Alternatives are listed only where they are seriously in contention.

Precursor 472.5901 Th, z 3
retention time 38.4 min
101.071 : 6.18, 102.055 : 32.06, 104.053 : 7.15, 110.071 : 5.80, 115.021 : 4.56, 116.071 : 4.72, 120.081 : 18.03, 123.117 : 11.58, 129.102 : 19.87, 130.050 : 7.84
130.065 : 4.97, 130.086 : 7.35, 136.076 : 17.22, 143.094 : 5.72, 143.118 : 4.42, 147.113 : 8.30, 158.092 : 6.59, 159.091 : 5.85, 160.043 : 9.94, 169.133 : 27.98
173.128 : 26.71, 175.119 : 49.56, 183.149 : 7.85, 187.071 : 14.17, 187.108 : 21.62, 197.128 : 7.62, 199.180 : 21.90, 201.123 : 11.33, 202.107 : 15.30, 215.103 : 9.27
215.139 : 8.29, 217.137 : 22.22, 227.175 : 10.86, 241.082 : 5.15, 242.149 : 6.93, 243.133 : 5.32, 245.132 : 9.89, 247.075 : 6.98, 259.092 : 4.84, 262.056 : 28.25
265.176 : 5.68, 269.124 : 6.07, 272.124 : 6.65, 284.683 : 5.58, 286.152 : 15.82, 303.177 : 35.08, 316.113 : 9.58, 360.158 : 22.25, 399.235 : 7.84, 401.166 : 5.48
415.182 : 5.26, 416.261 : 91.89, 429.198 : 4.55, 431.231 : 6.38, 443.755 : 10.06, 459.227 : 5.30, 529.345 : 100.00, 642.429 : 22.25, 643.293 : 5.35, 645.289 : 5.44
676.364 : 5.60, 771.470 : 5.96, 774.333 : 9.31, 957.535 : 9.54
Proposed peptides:
- LMDVGEEILLQR	very strong, 99%
Modifications: none
Molecular formula: C61H106N16O20S
Precursor error: -0.4 ppm
Share of listed intensity explained: 68%
Backbone bonds with an ion: 9 of 11
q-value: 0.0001
From protein: Proline dipeptidase (COPRO5265_0773, B5Y8M3)
Organism: Coprothermobacter proteolyticus
Fragment ions:
529.35: y4
416.26: y3
175.12: y1
303.18: y2
102.06: immonium E
360.16: b3
642.43: y5
217.14: a2
199.18: IL-CO internal
187.11: DV-CO internal
286.15: y2-NH3
187.07: GE internal
227.18: IL internal
245.13: b2
316.11: GEE internal
957.54: y8
774.33: b7
215.10: DV internal
215.14: EI-CO internal
399.24: y3-NH3
104.05: immonium M
247.08: MD internal
242.15: LQ internal
272.12: DVG internal
158.09: y1-NH3
431.23: a4
101.07: immonium Q
771.47: y6
265.18: y4 2+
401.17: DVGE internal
645.29: b6
243.13: EI internal
459.23: b4
415.18: VGEE internal
241.08: EE-H2O internal
259.09: EE internal
429.20: GEEI internal

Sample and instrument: The sample: organism: SEM1b microbial consortium (Ruminiclostridium thermocellum, Coprothermobacter proteolyticus, Methanothermobacter thermautotrophicus and others); material: cells from culture; medium: spruce cellulose medium; time: 13 h. Enzymatic digestion was performed using trypsin. Note that the data were acquired on Q Exactive with HCD fragmentation.